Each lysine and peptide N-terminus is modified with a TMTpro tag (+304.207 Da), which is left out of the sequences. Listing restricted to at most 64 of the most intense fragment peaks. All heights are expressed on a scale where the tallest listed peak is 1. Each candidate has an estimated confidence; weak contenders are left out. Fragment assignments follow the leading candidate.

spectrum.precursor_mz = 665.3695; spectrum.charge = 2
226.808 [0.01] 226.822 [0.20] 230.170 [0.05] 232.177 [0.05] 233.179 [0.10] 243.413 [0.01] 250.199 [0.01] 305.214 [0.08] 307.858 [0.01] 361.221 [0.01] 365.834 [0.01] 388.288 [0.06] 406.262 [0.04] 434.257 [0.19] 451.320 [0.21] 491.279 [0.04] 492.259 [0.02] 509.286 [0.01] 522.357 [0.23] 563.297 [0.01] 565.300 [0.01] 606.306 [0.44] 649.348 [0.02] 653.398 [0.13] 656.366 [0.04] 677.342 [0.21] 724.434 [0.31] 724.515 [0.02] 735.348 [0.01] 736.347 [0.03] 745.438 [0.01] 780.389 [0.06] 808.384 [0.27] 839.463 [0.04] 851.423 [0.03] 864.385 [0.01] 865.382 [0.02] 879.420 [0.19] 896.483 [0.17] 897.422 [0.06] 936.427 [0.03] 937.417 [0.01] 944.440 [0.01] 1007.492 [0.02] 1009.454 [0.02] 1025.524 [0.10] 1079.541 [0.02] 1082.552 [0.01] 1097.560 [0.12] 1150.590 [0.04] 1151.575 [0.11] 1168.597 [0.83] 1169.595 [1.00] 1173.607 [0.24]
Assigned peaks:
- intact tag, 305.214
- a1, 406.262
- b1, 434.257
- y1, 451.320
- b2, 491.279
- y2, 522.357
- b3, 606.306
- a4, 649.348
- y3, 653.398
- p-H2O++, 656.366
- b4, 677.342
- y4, 724.434
- a5, 780.389
- b5, 808.384
- y5, 839.463
- a6, 851.423
- b6, 879.420
- y6, 896.483
Suggested sequence: EGDAMAK (confidence 0.99)
Modified residues: only the fixed ones; Bonds covered: 6 of 6; Precursor neutral mass: 1328.724 Da

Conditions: Protease for the digest: trypsin. For these measurements the instrument was Orbitrap Fusion Lumos.